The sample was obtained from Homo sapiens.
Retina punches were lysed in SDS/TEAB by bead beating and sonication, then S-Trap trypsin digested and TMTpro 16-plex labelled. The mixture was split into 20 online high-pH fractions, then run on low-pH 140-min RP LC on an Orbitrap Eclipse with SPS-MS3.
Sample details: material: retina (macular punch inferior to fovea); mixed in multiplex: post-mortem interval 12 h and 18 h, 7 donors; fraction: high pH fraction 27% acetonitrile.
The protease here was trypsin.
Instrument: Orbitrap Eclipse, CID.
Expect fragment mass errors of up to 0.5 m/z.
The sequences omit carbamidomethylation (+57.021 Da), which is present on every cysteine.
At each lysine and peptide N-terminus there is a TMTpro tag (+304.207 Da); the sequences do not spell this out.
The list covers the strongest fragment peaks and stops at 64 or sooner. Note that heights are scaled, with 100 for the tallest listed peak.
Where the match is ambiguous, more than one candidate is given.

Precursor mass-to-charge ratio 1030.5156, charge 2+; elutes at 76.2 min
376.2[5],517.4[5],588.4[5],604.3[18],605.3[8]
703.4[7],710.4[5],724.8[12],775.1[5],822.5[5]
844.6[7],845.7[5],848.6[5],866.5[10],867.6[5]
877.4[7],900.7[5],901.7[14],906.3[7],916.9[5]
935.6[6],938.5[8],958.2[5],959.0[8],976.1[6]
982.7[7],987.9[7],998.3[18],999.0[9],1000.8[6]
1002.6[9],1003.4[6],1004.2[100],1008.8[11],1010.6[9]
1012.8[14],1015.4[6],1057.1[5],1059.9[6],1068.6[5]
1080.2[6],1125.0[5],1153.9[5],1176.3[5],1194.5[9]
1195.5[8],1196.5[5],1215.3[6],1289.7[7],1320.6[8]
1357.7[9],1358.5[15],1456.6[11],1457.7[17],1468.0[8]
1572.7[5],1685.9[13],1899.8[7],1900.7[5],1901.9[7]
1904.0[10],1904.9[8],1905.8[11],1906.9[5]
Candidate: ALDVYCPVQWEYGR - 80%
Peak labels: [(604.3, "b3"), (1456.6, "y11"), (866.5, "b5"), (1194.5, "y9"), (1357.7, "y10"), (1195.5, "y9 iso1"), (605.3, "b3 iso1"), (703.4, "b4"), (848.6, "b5-H2O"), (867.6, "b5 iso1"), (710.4, "y5"), (376.2, "b1")]